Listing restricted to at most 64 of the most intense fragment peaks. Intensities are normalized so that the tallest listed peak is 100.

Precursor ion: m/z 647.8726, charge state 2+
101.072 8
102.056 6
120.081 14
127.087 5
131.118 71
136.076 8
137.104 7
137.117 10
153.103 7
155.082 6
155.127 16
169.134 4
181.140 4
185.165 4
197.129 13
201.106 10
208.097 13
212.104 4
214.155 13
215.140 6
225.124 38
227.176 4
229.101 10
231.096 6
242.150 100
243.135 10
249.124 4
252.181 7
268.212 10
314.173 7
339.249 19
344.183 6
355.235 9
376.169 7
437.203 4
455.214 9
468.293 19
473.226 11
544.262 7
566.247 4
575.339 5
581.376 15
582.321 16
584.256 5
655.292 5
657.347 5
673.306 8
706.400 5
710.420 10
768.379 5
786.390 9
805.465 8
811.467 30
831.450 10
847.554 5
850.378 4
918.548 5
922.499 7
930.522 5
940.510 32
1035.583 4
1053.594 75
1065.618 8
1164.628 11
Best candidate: LQLETEIEALK[Label:13C(6)15N(2)]
Confidence: 99%
Matched intensity: 61%
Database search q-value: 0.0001
Organism: Homo sapiens
Precursor neutral mass: 1293.731 Da
Annotation: 101.072 Q immonium | 102.056 E immonium | 137.117 y1-18 | 155.127 y1 | 214.155 a2 | 215.140 int(LE-28) | 225.124 b2-17 | 231.096 int(ET) | 242.150 b2 | 243.135 int(LE) | 268.212 y2 | 314.173 int(IEA) | 339.249 y3 | 344.183 int(LET) | 355.235 b3 | 468.293 y4 | 473.226 int(LETE) | 581.376 y5 | 582.321 y10-18^2+ | 710.420 y6 | 811.467 y7 | 922.499 y8-18 | 940.510 y8 | 1035.583 y9-18 | 1053.594 y9 | 1164.628 y10-17

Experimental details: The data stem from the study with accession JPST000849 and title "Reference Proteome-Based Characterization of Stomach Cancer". Taxonomy: Homo sapiens. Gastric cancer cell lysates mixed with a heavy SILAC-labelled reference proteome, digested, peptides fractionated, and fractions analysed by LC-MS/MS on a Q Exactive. Recorded for this sample: strain: MKN-74; material: cells; health: stomach cancer; fraction: fraction 7. The digesting enzyme was trypsin. The mass spectrometer used was Q Exactive, with HCD as the fragmentation method.